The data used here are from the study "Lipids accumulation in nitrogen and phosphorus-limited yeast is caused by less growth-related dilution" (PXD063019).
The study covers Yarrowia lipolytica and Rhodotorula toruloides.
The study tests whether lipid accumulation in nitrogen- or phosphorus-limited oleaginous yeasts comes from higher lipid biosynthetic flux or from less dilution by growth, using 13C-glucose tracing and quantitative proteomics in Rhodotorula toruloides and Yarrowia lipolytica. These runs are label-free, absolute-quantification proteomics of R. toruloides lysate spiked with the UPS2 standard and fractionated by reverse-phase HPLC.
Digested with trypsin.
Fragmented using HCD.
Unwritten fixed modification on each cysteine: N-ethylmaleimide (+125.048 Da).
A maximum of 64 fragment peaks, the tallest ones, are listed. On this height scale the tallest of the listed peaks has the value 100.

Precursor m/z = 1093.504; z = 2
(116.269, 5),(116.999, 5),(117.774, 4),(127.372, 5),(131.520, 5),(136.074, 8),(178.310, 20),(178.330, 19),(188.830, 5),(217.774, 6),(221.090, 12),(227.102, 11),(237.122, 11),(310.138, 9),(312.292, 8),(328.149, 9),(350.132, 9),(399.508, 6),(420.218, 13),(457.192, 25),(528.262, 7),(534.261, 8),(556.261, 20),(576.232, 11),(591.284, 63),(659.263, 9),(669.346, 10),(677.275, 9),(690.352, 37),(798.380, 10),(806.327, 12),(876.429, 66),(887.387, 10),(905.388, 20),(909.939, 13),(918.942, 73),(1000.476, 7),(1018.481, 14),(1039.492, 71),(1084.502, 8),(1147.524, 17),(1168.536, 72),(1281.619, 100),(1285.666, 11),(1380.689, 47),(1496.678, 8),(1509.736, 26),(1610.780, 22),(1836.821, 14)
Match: YGEPETEVLEYWVGNGSTR
Confidence in the match: 0.99
Modified residues: none | Elemental formula: C97H140N24O34 | Explained intensity: 84% | Backbone bonds with an ion: 13 of 18 | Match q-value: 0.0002
Interpreted peaks:
y11	1281.62
y16^2	918.94
y10	1168.54
y9	1039.49
y8	876.43
y6	591.28
y12	1380.69
y7	690.35
y13	1509.74
EPET internal	457.19
y14	1610.78
PETEV internal	556.26
b8	905.39
b10	1147.52
b9	1018.48
y16-H2O^2	909.94
y4	420.22
b7	806.33
b2	221.09
EP internal	227.10
b5	576.23
PETEVL internal	669.35
b8-H2O	887.39
b3	350.13
PET internal	328.15
PET-H2O internal	310.14
b6-H2O	659.26
b6	677.28
Imm-Y	136.07
prec-H2O^2	1084.50
y5	534.26